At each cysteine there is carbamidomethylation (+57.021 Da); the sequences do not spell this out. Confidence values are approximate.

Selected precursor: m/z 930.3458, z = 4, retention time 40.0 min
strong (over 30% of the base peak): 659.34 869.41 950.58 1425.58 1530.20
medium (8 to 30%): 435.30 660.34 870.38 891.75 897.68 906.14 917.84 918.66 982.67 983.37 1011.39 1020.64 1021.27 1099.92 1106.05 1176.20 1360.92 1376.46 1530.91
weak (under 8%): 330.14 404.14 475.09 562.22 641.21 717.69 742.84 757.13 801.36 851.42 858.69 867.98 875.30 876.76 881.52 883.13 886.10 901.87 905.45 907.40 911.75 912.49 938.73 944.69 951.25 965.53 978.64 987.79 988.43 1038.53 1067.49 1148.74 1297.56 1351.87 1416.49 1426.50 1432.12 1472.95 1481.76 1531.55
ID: SQSELDDQHDYDS[Phospho]VAS[Phospho]DEDT[Phospho]DQEPLPSAGATR [0.15] / SQS[Phospho]ELDDQHDYDSVAS[Phospho]DEDT[Phospho]DQEPLPSAGATR [0.15] / SQS[Phospho]ELDDQHDYDS[Phospho]VASDEDT[Phospho]DQEPLPSAGATR [0.10] / SQS[Phospho]ELDDQHDYDS[Phospho]VAS[Phospho]DEDTDQEPLPSAGATR [0.05]
The doubt is over which residue is modified.
Measured neutral mass: 3717.354 Da
Annotated peaks (best match): 435.30: y9^2, 475.09: y5, 562.22: y6, 659.34: y7, 851.42: y9-H2O, 869.41: y9, 870.38: y9 13C, 891.75: y16^2, 906.14: precursor-H3PO4^4, 1011.39: y19-H3PO4^2, 1020.64: y26^3, 1099.92: b19-H3PO4^2, 1360.92: b22^2, 1376.46: b23-H3PO4^2, 1425.58: b23^2, 1481.76: b25-H3PO4^2, 1530.20: y26^2 or b26-H3PO4^2, 1530.91: b25^2

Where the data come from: Species: Mus musculus. Sample details: run type: fraction series; material: testis; extract: phosphopeptides, SCX-IMAC enrichment; fraction: 2. enzyme=trypsin. Fragmentation was carried out by CID, with LTQ Orbitrap as the instrument. Low-resolution MS/MS; allow 0.5 m/z on fragment masses.